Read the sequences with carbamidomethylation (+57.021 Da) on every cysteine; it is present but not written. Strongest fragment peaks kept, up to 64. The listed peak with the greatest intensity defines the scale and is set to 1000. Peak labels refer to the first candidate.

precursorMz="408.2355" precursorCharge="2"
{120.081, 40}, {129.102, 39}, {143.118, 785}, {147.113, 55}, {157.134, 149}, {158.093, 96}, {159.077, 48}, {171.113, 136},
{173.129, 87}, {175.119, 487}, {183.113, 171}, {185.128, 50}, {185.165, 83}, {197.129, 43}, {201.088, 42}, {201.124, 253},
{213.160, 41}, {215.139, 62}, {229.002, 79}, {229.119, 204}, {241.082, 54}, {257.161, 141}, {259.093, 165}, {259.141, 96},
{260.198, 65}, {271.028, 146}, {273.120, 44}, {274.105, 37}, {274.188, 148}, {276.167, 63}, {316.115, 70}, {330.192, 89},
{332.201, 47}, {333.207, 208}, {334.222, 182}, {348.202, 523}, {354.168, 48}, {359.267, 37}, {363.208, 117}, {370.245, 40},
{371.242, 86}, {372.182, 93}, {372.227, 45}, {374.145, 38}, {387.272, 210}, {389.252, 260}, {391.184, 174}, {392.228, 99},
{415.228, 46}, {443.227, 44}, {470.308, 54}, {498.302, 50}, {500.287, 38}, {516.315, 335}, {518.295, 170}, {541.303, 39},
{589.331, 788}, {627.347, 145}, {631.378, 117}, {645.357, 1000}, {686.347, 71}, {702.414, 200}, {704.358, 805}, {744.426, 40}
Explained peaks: 175.119 -> y1, 274.188 -> y2, 387.272 -> y3, 516.315 -> y4, 645.357 -> y5, 744.426 -> y6, 171.113 -> b2, 158.093 -> y1-NH3, 257.161 -> y2-NH3, 370.245 -> y3-NH3, 498.302 -> y4-H2O, 627.347 -> y5-H2O, 143.118 -> a2
Candidate: AVEEIVR
ID confidence: 0.95
PTMs: none; Monoisotopic mass: 814.4549 Da; Precursor error: +1.9 ppm; Matched intensity: 35%; Bond coverage: 6 of 6; Stretches of unproven order: none

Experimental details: This sample is of Mycobacterium tuberculosis H37Rv origin. Protease for the digest: trypsin. Measured on Orbitrap Eclipse.